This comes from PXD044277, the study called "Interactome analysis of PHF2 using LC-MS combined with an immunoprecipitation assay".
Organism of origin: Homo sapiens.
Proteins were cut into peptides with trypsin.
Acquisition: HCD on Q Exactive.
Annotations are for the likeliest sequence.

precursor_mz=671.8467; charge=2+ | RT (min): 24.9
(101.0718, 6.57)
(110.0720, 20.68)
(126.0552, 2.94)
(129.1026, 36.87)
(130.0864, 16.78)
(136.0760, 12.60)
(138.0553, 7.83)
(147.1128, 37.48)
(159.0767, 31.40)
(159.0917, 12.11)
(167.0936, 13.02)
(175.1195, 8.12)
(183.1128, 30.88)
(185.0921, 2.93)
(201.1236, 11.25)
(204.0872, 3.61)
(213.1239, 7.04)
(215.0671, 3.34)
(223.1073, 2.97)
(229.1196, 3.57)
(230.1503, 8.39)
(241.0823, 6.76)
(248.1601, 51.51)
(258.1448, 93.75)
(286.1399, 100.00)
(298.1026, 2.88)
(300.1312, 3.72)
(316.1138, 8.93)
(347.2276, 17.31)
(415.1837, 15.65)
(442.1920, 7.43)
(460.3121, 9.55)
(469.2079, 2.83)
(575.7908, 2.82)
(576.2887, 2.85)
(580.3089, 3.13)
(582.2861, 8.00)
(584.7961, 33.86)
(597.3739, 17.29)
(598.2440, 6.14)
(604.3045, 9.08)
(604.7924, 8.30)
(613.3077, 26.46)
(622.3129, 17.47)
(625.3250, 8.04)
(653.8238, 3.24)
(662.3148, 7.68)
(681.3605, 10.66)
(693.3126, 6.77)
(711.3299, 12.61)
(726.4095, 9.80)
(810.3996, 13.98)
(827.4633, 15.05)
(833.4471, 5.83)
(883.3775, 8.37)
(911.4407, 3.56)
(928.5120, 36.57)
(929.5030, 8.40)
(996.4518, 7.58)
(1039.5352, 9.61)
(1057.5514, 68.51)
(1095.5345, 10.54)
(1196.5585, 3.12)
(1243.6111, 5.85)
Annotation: 147.1128 y1, 248.1601 y2, 347.2276 y3, 460.3121 y4, 597.3739 y5, 726.4095 y6, 827.4633 y7, 928.5120 y8, 1057.5514 y9, 1243.6111 y10, 622.3129 y10²⁺, 286.1399 b2, 415.1837 b3, 883.3775 b7, 442.1920 b7²⁺, 996.4518 b8, 1095.5345 b9, 1196.5585 b10, 129.1026 y1-H2O, 130.0864 y1-NH3, 230.1503 y2-H2O, 1039.5352 y9-H2O, 613.3077 y10-H2O²⁺, 258.1448 a2, 183.1128 internal-VT-H2O, 201.1236 internal-VT, 298.1026 internal-E(+57.02)E-H2O, 316.1138 internal-E(+57.02)E, 110.0720 immonium H
Putative peptide: VE(+57.02)ETTEHLVTK (90%)
Formula: C57H95N15O22
Precursor mass error: +0.9 ppm
Share of listed intensity explained: 71%
Bonds covered: 10 of 10
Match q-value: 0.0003
Protein match: Kinesin-like protein KIF11 (KIF11, P52732)
Taxon: Homo sapiens
Precursor neutral mass: 1341.679 Da
Order taken from the database: none